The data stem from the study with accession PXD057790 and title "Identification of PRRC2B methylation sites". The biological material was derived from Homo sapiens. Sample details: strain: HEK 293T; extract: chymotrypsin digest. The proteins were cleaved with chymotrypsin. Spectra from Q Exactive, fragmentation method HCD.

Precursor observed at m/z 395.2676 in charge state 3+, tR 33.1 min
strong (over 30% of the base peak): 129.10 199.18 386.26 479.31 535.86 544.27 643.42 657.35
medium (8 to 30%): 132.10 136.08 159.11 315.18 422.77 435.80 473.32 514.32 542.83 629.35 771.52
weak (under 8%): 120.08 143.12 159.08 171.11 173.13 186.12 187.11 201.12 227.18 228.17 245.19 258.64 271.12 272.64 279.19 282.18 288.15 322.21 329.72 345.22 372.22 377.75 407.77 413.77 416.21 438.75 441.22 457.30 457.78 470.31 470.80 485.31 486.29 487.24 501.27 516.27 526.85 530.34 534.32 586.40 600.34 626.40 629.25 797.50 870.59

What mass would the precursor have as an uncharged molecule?
Neutral mass: 1182.781 Da; formula: (m/z − 1.00728) × 3.

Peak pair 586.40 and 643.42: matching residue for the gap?
They sit 57.02 apart, and that matches glycine (G) (residue mass 57.02).

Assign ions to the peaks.
y1: 132.10
int(GI-CO): 143.12
int(SV-CO): 159.11
int(GI): 171.11
int(IS-CO): 173.13
int(KG): 186.12
int(SV): 187.11
a2: 199.18
int(IS): 201.12
b2: 227.18
int(VK): 228.17
y6++: 322.21
y3: 345.22
int(SVKG): 372.22
y7-NH3++: 377.75
y7++: 386.26
y8++: 435.80
y9-H2O++: 470.31
y9-NH3++: 470.80
y4: 473.32
y9++: 479.31
b10++: 526.85
y10++: 535.86
y5: 586.40
y6-NH3: 626.40
y6: 643.42
y7: 771.52
y8: 870.59

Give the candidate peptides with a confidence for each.
- IISVKGIKGRL	secure

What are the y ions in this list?
y1, y3, y4, y5, y6, y7, y8, y9 and y10.